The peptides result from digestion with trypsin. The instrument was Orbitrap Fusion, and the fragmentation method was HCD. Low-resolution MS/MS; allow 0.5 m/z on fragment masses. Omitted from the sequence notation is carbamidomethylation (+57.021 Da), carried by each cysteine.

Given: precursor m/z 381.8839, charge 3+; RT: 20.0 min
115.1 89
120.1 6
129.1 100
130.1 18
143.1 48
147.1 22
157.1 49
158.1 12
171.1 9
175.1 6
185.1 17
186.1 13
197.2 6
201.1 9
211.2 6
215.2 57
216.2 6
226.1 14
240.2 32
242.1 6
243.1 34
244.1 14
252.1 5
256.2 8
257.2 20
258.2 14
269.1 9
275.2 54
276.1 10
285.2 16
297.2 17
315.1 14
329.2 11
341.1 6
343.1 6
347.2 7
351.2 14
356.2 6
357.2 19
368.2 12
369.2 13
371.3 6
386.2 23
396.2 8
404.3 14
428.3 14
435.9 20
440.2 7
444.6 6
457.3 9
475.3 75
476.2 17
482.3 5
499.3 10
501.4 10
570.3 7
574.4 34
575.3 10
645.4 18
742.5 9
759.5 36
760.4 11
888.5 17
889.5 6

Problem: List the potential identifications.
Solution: AALENAVAEKK
P(correct): 99%

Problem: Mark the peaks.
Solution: {"147.1": "y1 +K", "275.2": "y2 +K", "404.3": "y3 +E", "475.3": "y4 +A", "574.4": "y5 +V", "645.4": "y6 +A", "759.5": "y7 +N", "888.5": "y8 +E", "444.6": "y8^2", "297.2": "y8^3", "501.4": "y9^2 +L", "143.1": "b2 +AA", "256.2": "b3 +L", "570.3": "b6 +ENA", "129.1": "y1-H2O", "457.3": "y4-H2O", "482.3": "b5-NH3", "115.1": "a2", "499.3": "b5 or b10^2", "476.2": "y4 13C", "575.3": "y5 13C", "760.4": "y7 13C", "889.5": "y8 13C"}

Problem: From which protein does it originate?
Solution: TonB-dependent receptor (HLV41_00720, A0A7Y7QRX9, Sphingomonas sanguinis), residues 70 to 80; number of other genes with the same peptide: 5.

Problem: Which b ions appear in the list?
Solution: b2, b3 and b6.

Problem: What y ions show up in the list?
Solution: y1, y2, y3, y4, y5, y6, y7, y8 and y9.